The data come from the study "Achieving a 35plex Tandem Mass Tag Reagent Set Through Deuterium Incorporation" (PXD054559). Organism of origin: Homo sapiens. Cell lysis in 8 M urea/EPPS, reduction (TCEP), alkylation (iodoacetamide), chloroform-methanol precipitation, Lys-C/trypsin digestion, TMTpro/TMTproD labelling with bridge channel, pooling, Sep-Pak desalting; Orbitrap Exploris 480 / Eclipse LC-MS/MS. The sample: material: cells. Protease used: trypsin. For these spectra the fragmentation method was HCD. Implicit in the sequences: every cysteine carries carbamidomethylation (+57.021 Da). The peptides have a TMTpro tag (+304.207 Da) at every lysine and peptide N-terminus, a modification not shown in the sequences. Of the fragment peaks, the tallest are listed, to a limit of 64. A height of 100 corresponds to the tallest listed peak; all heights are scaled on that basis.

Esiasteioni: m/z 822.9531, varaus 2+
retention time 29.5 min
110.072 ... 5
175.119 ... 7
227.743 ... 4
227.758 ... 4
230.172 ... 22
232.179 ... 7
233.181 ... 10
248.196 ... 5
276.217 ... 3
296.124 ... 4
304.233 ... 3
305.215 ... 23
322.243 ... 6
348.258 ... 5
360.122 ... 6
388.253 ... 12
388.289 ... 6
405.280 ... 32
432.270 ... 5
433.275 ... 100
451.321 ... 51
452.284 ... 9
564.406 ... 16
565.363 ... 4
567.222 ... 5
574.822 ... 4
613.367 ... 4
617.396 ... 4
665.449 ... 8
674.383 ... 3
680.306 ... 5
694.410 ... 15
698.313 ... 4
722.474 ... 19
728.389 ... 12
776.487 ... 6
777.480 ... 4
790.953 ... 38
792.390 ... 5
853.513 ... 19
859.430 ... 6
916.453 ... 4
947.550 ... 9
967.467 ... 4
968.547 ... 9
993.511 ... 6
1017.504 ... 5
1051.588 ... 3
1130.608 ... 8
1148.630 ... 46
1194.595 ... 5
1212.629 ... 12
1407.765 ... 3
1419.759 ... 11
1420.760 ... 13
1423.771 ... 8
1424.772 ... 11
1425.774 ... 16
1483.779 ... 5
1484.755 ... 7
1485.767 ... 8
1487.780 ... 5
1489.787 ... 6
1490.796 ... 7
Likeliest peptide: QPM[+15.9949]DMGTIK (99%)
Modifications: oxidation on M3
Cleavages seen: 7 of 8
From protein: Bromodomain-containing protein 2 (BRD2, P25440)
Protein's organism: Homo sapiens
Precursor neutral mass: 1643.892 Da
Order taken from the database: P2-M3
Peak labels: {"305.215": "cleaved tag", "360.122": "int. PM[+15.9949]D", "405.280": "a1", "433.275": "b1", "451.321": "y1", "564.406": "y2", "613.367": "b3-CH4SO", "665.449": "y3", "722.474": "y4", "728.389": "b4-CH4SO", "790.953": "prec-CH4SO(2+)", "792.390": "b4", "853.513": "y5", "859.430": "b5-CH4SO", "916.453": "b6-CH4SO", "968.547": "y6", "1017.504": "b7-CH4SO", "1148.630": "y8-CH4SO", "1194.595": "b8", "1212.629": "y8"}